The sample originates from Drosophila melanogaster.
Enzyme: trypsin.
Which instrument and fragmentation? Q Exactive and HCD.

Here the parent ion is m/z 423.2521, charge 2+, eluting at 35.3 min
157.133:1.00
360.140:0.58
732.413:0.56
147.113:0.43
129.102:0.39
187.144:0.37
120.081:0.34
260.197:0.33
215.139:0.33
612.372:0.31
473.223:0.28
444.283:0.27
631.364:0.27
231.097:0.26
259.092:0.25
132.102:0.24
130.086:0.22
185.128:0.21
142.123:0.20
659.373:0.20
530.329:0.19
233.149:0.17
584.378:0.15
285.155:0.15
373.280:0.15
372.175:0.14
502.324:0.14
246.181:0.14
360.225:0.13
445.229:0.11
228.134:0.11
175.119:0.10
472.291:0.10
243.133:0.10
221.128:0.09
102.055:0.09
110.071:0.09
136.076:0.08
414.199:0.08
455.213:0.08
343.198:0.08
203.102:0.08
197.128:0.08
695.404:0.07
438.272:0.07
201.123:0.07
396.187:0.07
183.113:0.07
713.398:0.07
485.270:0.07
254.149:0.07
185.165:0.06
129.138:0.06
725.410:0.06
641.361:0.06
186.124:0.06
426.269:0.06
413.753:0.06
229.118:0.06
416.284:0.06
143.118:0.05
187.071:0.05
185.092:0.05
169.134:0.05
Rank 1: ITEEIIK (almost certain, 98%)
Theoretical neutral mass: 844.4906 Da
Intensity explained: 41%
Order not fixed by the main ion series: none
Peak assignments: y1 = 147.113; y2 = 260.197; y3 = 373.280; y4 = 502.324; y5 = 631.364; y6 = 732.413; b2 = 215.139; b4 = 473.223; y1-H2O = 129.102; y1-NH3 = 130.086; b2-H2O = 197.128; b4-H2O = 455.213; a2 = 187.144; a4 = 445.229; int. TEE = 360.140; int. EEI = 372.175; immonium E = 102.055